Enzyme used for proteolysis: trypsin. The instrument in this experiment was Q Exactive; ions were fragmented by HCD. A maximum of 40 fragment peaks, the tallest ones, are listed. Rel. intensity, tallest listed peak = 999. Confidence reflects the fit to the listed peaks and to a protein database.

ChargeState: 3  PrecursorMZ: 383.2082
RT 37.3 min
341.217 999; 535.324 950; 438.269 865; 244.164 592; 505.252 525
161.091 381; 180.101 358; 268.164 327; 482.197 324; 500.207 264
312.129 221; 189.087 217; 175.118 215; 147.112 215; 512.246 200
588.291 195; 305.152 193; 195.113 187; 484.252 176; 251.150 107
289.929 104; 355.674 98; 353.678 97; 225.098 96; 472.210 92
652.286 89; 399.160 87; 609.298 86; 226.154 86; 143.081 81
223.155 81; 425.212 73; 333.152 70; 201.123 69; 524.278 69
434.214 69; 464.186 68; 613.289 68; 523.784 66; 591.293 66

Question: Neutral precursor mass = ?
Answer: That works out to 1146.603 Da: (m/z − 1.00728) × 3.

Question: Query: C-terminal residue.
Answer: Lysine (K).

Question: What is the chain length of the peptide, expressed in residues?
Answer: Residues: 11.

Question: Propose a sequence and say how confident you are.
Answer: TSSSHLPPPPK (99%)

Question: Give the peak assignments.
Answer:
y1: 147.112
y2: 244.164
y3: 341.217
y4: 438.269
y5: 535.324
y5^2: 268.164
y10^2: 523.784
b2: 189.087
b5: 500.207
b6: 613.289
b7^2: 355.674
y2-H2O: 226.154
b5-H2O: 482.197
a2: 161.091
a5: 472.210
internal PP: 195.113
internal HL-CO: 223.155
internal SH: 225.098
internal HL: 251.150
internal SSH: 312.129
internal SSSH: 399.160
internal SSHL: 425.212

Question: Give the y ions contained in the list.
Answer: y1, y2, y3, y4, y5 and y10.